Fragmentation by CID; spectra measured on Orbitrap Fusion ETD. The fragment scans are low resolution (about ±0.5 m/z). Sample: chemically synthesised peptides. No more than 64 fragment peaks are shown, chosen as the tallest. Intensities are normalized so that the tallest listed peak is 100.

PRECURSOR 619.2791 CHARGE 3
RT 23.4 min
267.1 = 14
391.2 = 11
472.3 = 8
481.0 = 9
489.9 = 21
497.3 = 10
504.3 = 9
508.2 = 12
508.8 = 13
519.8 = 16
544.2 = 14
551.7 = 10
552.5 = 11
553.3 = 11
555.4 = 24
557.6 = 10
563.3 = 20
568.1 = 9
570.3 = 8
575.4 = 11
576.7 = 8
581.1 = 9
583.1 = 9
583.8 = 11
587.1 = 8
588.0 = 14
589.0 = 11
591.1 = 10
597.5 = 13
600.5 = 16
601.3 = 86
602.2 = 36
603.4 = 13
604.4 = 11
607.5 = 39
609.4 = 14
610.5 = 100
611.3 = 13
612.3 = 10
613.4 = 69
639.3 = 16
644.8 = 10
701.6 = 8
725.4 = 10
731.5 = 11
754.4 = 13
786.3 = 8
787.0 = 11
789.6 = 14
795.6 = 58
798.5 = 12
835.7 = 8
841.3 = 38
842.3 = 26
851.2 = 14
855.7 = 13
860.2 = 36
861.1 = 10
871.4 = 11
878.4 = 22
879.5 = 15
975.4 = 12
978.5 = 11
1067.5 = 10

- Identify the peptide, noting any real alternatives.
  HETSLYFHSDYSQNK (0.99)

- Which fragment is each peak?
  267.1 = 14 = b_2
391.2 = 11 = n/a
472.3 = 8 = n/a
481.0 = 9 = n/a
489.9 = 21 = y_8^2+ or b_12^3+
497.3 = 10 = n/a
504.3 = 9 = n/a
508.2 = 12 = b_8^2+
508.8 = 13 = n/a
519.8 = 16 = n/a
544.2 = 14 = n/a
551.7 = 10 = b_9^2+
552.5 = 11 = n/a
553.3 = 11 = n/a
555.4 = 24 = n/a
557.6 = 10 = n/a
563.3 = 20 = y_9^2+
568.1 = 9 = n/a
570.3 = 8 = n/a
575.4 = 11 = n/a
576.7 = 8 = n/a
581.1 = 9 = n/a
583.1 = 9 = n/a
583.8 = 11 = n/a
587.1 = 8 = n/a
588.0 = 14 = n/a
589.0 = 11 = n/a
591.1 = 10 = n/a
597.5 = 13 = n/a
600.5 = 16 = n/a
601.3 = 86 = n/a
602.2 = 36 = n/a
603.4 = 13 = n/a
604.4 = 11 = n/a
607.5 = 39 = n/a
609.4 = 14 = b_10^2+
610.5 = 100 = n/a
611.3 = 13 = n/a
612.3 = 10 = n/a
613.4 = 69 = parent-H2O^3+
639.3 = 16 = y_5
644.8 = 10 = y_10^2+
701.6 = 8 = y_11^2+
725.4 = 10 = n/a
731.5 = 11 = n/a
754.4 = 13 = y_6
786.3 = 8 = n/a
787.0 = 11 = n/a
789.6 = 14 = n/a
795.6 = 58 = y_13^2+
798.5 = 12 = b_13^2+
835.7 = 8 = n/a
841.3 = 38 = y_7
842.3 = 26 = y_7 iso1
851.2 = 14 = n/a
855.7 = 13 = b_14^2+
860.2 = 36 = y_14^2+
861.1 = 10 = n/a
871.4 = 11 = n/a
878.4 = 22 = b_7
879.5 = 15 = b_7 iso1
975.4 = 12 = n/a
978.5 = 11 = y_8
1067.5 = 10 = n/a

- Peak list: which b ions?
  b2, b7, b8, b9, b10, b13 and b14.

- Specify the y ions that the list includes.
  y5, y6, y7, y8, y9, y10, y11, y13 and y14.

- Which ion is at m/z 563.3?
  Ion y_9^2+ is the peak at m/z 563.3: the last 9 residues (FHSDYSQNK), charge 2+.